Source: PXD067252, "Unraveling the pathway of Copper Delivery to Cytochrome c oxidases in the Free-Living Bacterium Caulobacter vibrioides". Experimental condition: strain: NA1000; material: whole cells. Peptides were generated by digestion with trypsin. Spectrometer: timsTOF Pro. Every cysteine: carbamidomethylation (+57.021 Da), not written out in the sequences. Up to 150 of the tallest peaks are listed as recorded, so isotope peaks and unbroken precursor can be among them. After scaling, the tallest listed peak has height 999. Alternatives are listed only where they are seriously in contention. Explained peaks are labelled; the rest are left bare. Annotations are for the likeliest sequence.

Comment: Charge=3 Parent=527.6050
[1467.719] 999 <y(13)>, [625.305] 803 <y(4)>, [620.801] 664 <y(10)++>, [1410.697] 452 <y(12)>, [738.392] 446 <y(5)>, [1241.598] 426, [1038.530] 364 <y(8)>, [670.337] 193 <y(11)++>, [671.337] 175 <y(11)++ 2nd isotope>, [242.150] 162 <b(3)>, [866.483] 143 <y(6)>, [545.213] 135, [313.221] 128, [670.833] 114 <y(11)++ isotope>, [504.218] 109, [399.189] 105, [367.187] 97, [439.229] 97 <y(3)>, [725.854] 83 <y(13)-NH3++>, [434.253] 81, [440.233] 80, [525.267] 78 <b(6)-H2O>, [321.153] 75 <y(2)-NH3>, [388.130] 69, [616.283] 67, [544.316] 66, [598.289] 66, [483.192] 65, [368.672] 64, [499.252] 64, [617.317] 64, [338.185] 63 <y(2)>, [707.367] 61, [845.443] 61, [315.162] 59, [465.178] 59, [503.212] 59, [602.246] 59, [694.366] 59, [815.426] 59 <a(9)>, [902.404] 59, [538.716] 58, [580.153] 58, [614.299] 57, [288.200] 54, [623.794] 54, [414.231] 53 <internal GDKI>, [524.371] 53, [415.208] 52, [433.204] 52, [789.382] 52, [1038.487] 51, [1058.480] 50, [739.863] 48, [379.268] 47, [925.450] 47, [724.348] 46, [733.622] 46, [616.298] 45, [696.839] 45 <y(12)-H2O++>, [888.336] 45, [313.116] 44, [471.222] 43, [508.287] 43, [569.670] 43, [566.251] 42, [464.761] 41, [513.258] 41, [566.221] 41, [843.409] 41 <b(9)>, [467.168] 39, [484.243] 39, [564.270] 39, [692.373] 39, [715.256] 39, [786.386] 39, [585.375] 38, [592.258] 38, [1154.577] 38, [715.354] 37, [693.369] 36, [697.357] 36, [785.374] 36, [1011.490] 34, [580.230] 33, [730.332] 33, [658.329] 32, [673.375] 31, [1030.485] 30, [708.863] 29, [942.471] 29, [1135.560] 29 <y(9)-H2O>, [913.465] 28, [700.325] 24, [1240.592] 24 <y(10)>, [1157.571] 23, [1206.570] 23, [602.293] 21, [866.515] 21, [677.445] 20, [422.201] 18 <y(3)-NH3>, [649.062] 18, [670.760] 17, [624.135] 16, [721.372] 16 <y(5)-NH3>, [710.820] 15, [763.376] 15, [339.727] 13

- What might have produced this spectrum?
  IGAVSDGDKIWTYR
Estimated confidence: confident, 99%
Next best: none close